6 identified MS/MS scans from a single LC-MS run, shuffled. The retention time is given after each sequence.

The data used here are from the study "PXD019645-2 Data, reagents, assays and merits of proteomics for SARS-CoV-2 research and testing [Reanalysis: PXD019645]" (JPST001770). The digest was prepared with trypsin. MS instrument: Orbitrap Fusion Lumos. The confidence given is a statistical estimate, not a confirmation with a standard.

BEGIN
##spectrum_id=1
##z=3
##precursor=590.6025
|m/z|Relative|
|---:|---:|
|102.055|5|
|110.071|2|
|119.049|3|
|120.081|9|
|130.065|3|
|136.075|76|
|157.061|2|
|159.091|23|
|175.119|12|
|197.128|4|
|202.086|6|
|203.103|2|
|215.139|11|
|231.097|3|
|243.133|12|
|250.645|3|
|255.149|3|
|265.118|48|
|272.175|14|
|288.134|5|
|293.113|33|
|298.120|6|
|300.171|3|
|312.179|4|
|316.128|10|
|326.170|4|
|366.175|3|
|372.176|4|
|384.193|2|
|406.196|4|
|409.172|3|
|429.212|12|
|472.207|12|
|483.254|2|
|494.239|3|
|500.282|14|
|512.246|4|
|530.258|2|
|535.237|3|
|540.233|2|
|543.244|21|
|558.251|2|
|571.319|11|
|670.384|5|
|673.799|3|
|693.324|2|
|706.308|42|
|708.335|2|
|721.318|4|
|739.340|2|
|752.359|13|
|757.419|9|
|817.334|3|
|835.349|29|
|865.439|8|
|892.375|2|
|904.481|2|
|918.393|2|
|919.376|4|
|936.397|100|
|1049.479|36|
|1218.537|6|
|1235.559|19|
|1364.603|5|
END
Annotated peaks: y7 = 936.397 | Imm-Y = 136.075 | a2 = 265.118 | y5 = 706.308 | y8 = 1049.479 | b2 = 293.113 | y6 = 835.349 | Imm-W = 159.091 | y4 = 543.244 | y9 = 1235.559 | WI-CO internal = 272.175 | y1 = 175.119 | IEW internal = 429.212 | EI internal = 243.133 | y3 = 472.207 | IT internal = 215.139 | EW internal = 316.128 | y9-NH3 = 1218.537 | EW-H2O internal = 298.120 | Imm-E = 102.055 | y10 = 1364.603 | EW-CO internal = 288.134 | b3 = 406.196 | y2 = 312.179 | EIE internal = 372.176 | y7-NH3 = 919.376 | b5 = 721.318 | IT-H2O internal = 197.128 | y6-H2O = 817.334 | y10-H2O^2+ = 673.799 | b4 = 535.237 | TE internal = 231.097 | WI internal = 300.171 | y6-H2O^2+ = 409.172 | y11^2+ = 739.340 | TE-CO internal = 203.103 | a5 = 693.324 | y7-H2O = 918.393 | EWIT internal = 530.258 | Imm-H = 110.071 | EIEW internal = 558.251
Rank 1: YEIEWITEYAC[Carbamidomethyl]HR
Match confidence: 0.99
Elution time: 12.6 minutes

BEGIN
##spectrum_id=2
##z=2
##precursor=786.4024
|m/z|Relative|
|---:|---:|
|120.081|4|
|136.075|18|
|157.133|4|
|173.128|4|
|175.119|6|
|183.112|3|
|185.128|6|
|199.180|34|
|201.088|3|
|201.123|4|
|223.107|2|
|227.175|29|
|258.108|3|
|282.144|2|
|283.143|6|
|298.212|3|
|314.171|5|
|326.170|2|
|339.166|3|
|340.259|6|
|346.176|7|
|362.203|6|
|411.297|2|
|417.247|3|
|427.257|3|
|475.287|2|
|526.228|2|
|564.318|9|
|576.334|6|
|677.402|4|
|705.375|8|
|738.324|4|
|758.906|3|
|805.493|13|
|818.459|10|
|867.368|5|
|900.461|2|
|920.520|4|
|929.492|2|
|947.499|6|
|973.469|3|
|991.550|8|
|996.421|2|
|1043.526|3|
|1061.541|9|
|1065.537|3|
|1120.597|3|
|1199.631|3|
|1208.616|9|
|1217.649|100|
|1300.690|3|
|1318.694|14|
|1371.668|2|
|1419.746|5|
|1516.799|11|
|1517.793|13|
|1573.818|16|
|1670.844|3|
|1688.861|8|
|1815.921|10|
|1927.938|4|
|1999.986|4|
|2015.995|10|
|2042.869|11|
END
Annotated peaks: Imm-Y = 136.075 | y7 = 818.459 | y10 = 1208.616 | y9 = 1061.541 | y6 = 705.375 | b3-H2O = 346.176 | y8 = 947.499 | y5 = 576.334 | y3 = 362.203 | b2 = 201.123 | a2 = 173.128 | Imm-F = 120.081 | b2-H2O = 183.112 | y9-H2O = 1043.526 | y11 = 1371.668 | y8-H2O = 929.492 | y4 = 475.287
Rank 1: LSYFNELETINTK
Match confidence: 0.99
Elution time: 12.7 minutes

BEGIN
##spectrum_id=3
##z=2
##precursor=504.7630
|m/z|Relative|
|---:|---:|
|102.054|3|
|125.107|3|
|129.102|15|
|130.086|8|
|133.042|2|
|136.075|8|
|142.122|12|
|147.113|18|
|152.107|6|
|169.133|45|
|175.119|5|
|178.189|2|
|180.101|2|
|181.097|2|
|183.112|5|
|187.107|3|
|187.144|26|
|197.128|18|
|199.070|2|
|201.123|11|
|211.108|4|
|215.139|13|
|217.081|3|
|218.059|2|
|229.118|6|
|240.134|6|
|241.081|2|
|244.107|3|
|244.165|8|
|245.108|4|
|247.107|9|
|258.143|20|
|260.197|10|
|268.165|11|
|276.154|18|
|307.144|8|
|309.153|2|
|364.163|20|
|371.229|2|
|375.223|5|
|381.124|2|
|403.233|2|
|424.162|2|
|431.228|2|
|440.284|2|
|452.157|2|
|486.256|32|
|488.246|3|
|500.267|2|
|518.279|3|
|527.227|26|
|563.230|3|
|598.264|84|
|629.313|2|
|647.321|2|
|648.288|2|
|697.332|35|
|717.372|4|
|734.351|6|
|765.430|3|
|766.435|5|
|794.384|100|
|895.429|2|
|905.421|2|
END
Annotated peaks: y7 = 794.384 | y5 = 598.264 | y6 = 697.332 | a2 = 187.144 | y4 = 527.227 | y3 = 364.163 | b2-H2O = 197.128 | y1 = 147.113 | y1-H2O = 129.102 | b2 = 215.139 | PVA internal = 268.165 | y2 = 307.144 | Imm-Y = 136.075 | y1-NH3 = 130.086 | PVAYG internal = 488.246 | y8 = 895.429 | AYGC[Carbamidomethyl] internal = 452.157 | YGC[Carbamidomethyl] internal = 381.124 | PVAY internal = 431.228 | Imm-C(cam) = 133.042 | GC[Carbamidomethyl] internal = 218.059
Rank 1: LTPVAYGC[Carbamidomethyl]K
Match confidence: 0.99
Elution time: 6.5 minutes

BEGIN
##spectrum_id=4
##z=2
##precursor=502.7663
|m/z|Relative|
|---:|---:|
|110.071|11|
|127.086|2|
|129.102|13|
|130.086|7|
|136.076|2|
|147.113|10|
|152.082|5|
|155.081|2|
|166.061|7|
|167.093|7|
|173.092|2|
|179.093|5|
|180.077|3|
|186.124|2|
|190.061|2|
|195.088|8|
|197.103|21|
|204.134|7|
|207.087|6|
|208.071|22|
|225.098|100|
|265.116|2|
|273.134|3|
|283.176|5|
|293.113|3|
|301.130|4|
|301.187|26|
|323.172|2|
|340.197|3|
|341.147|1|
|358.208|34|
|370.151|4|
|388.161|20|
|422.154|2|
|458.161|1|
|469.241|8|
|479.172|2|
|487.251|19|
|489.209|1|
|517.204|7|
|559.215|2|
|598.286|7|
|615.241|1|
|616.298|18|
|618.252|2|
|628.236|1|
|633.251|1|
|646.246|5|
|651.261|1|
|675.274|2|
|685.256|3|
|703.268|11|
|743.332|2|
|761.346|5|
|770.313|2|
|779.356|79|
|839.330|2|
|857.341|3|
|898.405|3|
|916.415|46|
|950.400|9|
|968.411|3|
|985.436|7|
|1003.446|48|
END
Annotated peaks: b4 = 358.208 | b3 = 301.187 | b5 = 487.251 | b6 = 616.298 | y1-H2O = 129.102 | y1 = 147.113 | b5-H2O = 469.241 | b6-H2O = 598.286 | y1-NH3 = 130.086 | b3-H2O = 283.176 | b4-H2O = 340.197 | b2-H2O = 155.081 | b2 = 173.092
Rank 1: TAKGEEEIK
Match confidence: 0.98
Elution time: 2.5 minutes

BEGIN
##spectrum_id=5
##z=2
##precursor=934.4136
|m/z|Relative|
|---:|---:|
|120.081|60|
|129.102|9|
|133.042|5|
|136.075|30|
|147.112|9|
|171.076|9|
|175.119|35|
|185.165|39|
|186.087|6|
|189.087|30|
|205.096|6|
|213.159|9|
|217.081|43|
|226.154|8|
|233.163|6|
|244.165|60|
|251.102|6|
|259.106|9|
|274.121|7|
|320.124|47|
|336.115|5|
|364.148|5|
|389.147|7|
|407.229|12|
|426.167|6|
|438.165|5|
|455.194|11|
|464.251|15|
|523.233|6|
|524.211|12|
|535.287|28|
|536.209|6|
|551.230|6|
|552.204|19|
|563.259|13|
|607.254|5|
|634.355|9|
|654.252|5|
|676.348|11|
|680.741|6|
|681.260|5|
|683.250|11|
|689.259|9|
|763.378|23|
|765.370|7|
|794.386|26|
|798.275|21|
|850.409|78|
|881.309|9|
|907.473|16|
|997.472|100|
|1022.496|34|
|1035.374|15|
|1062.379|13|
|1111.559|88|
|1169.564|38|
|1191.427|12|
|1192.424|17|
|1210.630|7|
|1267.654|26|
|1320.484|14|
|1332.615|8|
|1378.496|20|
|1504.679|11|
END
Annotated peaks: Imm-F = 120.081 | y2 = 244.165 | FGD internal = 320.124 | b2 = 217.081 | y10 = 1169.564 | y9 = 1022.496 | Imm-Y = 136.075 | a2 = 189.087 | y5 = 535.287 | y7 = 794.386 | y8 = 907.473 | y4 = 464.251 | y3 = 407.229 | y13 = 1504.679 | y6 = 634.355 | y1-H2O = 129.102 | y1 = 147.112 | y2-H2O = 226.154 | DIC[Carbamidomethyl] internal = 389.147 | DYF internal = 426.167 | b3 = 364.148 | Imm-C(cam) = 133.042
Rank 1: SEFGDYFDIC[Carbamidomethyl]VAGYPK
Match confidence: 0.99
Elution time: 15.1 minutes

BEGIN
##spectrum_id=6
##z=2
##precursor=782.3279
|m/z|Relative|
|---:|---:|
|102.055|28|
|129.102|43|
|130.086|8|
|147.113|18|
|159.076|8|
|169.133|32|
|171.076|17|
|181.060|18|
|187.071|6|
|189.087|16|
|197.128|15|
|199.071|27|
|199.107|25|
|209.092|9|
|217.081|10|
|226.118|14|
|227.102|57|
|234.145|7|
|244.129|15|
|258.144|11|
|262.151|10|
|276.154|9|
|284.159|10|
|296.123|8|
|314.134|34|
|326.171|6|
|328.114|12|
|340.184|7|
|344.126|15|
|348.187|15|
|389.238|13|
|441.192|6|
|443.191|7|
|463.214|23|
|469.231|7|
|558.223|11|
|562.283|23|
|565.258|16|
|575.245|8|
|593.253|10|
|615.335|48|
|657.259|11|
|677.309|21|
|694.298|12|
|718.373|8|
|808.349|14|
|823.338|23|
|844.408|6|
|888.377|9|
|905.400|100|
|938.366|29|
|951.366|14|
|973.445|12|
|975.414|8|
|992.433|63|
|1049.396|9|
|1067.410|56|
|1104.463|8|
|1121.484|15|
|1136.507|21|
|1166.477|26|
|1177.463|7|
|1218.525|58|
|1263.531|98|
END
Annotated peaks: y8 = 905.400 | y9 = 992.433 | y11 = 1218.525 | y1-H2O = 129.102 | SEP internal = 314.134 | a1 = 102.055 | b2-H2O = 199.071 | y4 = 463.214 | y5 = 562.283 | y6 = 677.309 | y1 = 147.113 | a2 = 189.087 | y3 = 348.187 | PMD internal = 344.126 | y10 = 1121.484 | y7 = 808.349 | b3-H2O = 328.114 | PMDVD internal = 558.223 | b2 = 217.081 | y8-NH3 = 888.377 | SEP-H2O internal = 296.123 | y1-NH3 = 130.086 | y9-NH3 = 975.414 | y2 = 234.145
Rank 1: ESEPESPMDVDNSK
Match confidence: 0.99
Elution time: 6.8 minutes